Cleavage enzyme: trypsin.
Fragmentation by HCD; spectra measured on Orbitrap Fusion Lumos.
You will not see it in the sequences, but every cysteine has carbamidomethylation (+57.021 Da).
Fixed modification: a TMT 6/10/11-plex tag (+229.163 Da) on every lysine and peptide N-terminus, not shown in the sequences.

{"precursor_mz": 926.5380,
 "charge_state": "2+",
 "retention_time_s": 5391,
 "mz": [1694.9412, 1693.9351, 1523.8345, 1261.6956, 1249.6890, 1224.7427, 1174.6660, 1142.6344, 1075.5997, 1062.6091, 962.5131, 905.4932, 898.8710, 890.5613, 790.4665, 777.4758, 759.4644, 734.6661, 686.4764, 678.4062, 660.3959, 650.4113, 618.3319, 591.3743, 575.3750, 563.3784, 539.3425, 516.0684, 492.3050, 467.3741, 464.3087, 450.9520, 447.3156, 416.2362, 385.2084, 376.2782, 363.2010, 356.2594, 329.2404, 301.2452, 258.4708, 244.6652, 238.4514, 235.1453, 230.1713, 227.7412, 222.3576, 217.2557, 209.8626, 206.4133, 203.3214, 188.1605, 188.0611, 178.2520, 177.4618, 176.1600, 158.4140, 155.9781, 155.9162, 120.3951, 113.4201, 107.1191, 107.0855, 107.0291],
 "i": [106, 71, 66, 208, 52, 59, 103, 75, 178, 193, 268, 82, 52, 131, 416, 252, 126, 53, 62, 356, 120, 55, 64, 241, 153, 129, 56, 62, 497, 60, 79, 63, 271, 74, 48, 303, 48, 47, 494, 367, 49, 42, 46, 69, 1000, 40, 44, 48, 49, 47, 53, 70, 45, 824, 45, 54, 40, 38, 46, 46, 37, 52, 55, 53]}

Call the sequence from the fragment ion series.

Charge 2+ and m/z 926.5380 put the neutral mass of the precursor at 1851.061 Da.

The y ladder begins at 19.018 (water plus a proton) and is read from the C-terminus:
y1 376.2782: +357.2604 = K(+229.16)
y2 447.3156: +71.0374 = A
y3 575.3750: +128.0594 = Q
y5 790.4665: +215.0915 = possibly N + T, or Q + S (order not shown)
y6 905.4932: +115.0267 = D
y7 962.5131: +57.0199 = G
y8 1075.5997: +113.0866 = L/I
y9 1174.6660: +99.0663 = V
y10 1261.6956: +87.0296 = S
y12 1523.8345: +262.1389 = possibly V + Y (order not shown)
Interval from the last y ion to the full peptide (MH+): 328.23 = V with the terminal +229.16

The b series is read from the N-terminus and starts from a proton (1.007):
b1 329.2404: +328.2331 = V with the terminal +229.16
b2 492.3050: +163.0646 = Y
b3 591.3743: +99.0693 = V
b4 678.4062: +87.0319 = S
b5 777.4758: +99.0696 = V
b6 890.5613: +113.0855 = L/I
b8 1062.6091: +172.0478 = possibly D + G (order not shown)

Partial sequence: VYVSVLGD[215.0915 Da]QAK. L is written for L/I.

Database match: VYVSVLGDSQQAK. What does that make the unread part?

215.0915 = SQ (calculated 215.091)
Whole peptide: calculated 1851.051 Da, measured 1851.061.

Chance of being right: 0.99
Fragment matches:
230.1713  tag ion
301.2452  a1
329.2404  b1
376.2782  y1
385.2084  internal VLGD
447.3156  y2
464.3087  a2
492.3050  b2
563.3784  a3
575.3750  y3
591.3743  b3
650.4113  a4
660.3959  b4-H2O
678.4062  b4
759.4644  b5-H2O
777.4758  b5
790.4665  y5
890.5613  b6
905.4932  y6
962.5131  y7
1062.6091  b8
1075.5997  y8
1174.6660  y9
1261.6956  y10
1523.8345  y12